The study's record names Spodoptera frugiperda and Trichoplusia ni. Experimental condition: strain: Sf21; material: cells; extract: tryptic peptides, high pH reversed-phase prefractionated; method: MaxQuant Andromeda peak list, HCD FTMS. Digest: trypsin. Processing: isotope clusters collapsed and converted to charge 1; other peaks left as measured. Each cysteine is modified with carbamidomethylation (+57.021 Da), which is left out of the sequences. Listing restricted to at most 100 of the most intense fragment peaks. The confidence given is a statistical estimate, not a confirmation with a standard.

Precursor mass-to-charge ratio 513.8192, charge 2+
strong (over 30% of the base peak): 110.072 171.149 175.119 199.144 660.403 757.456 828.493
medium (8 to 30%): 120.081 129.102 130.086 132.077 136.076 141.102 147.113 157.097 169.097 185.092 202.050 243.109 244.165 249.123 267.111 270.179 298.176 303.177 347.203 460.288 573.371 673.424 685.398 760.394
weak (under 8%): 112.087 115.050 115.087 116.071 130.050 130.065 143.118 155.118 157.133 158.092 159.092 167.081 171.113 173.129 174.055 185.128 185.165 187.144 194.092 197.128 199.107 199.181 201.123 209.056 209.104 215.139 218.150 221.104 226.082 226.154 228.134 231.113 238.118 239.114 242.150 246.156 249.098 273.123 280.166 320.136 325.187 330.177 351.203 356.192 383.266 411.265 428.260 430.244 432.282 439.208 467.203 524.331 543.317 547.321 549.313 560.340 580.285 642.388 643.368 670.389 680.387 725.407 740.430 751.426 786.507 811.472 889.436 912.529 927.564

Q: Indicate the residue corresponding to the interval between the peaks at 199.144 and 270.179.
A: The separation is 71.035, consistent with alanine (A) at residue mass 71.037.

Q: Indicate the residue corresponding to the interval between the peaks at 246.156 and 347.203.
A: Subtraction gives 101.047, which matches the residue mass of threonine (T) (101.048).

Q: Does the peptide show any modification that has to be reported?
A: Negative.

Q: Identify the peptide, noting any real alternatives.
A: VVAPSIITAR 99%

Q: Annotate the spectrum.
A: 112.087 = immonium R-17; 141.102 = int AP-28; 143.118 = int VA-28; 157.097 = int PS-28; 158.092 = y1-17; 167.081 = int PS-18; 169.097 = int AP; 171.113 = int VA; 171.149 = a2; 173.129 = int SI-28; 175.119 = y1; 185.092 = int PS; 187.144 = int IT-28; 197.128 = int IT-18; 199.144 = b2; 201.123 = int SI; 215.139 = int IT; 246.156 = y2; 270.179 = b3; 280.166 = int PSI-18; 298.176 = int PSI; 330.177 = y3-17; 347.203 = y3; 460.288 = y4; 573.371 = y5; 642.388 = y6-18; 660.403 = y6; 740.430 = y7-17; 757.456 = y7; 811.472 = y8-17; 828.493 = y8; 927.564 = y9

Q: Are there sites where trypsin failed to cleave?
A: No, none.

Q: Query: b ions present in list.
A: b2 and b3.